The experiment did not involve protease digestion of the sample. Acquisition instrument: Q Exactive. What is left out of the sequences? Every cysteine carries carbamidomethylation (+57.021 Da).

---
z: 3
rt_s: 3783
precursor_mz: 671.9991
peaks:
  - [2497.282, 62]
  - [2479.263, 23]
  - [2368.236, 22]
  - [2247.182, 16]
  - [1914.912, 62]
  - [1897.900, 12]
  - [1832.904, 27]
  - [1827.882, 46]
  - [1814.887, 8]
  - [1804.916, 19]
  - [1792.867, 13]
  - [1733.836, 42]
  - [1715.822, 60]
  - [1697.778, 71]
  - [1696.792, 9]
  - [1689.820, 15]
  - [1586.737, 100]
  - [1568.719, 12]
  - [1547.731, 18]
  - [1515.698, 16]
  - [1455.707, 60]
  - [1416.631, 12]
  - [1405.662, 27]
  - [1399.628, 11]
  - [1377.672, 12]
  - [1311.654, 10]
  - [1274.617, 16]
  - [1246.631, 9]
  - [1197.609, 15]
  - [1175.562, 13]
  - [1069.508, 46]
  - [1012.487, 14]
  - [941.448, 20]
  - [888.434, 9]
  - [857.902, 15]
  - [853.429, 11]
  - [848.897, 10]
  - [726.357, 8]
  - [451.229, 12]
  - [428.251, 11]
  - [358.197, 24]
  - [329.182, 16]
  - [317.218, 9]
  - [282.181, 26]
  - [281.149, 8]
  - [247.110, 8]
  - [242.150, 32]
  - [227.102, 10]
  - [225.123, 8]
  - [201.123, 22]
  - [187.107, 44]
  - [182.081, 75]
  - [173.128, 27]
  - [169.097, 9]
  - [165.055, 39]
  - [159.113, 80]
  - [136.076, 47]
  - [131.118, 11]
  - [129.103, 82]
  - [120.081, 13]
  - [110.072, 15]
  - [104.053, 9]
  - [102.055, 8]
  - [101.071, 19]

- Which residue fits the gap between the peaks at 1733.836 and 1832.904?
  The difference is 99.068, which corresponds to valine (V), residue mass 99.068.

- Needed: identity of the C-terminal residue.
  The residue is tyrosine (Y).

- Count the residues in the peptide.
  It has 19 residues.

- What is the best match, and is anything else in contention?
  - VSLQMGSNKGASQRGMTVY: firm, 99%

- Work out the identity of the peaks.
  immonium Q 101.071; immonium M 104.053; immonium Y 136.076; a2 159.113; b2-H2O 169.097; internal-SL-CO 173.128; y1 182.081; b2 187.107; internal-SL 201.123; internal-LQ 242.150; y2 281.149; b3-H2O 282.181; internal-SLQ 329.182; b4 428.251; y6 726.357; y16-H2O 2+ 848.897; y16 2+ 857.902; y8 941.448; y9 1012.487; y10 1069.508; y11 1197.609; y12 1311.654; y14 1455.707; y15-H2O 1568.719; y15 1586.737; y16-H2O 1696.792; y16-NH3 1697.778; b17-H2O 1715.822; b17 1733.836; a18 1804.916; b18-H2O 1814.887; y17 1827.882; b18 1832.904; y18-NH3 1897.900; y18 1914.912

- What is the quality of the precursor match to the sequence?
  Taking 671.9997 as the calculated m/z, the error equals -0.8 ppm.

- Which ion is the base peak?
  The ion y15 gives the peak at m/z 1586.737; it corresponds to the last 15 residues (MGSNKGASQRGMTVY), charge 1+.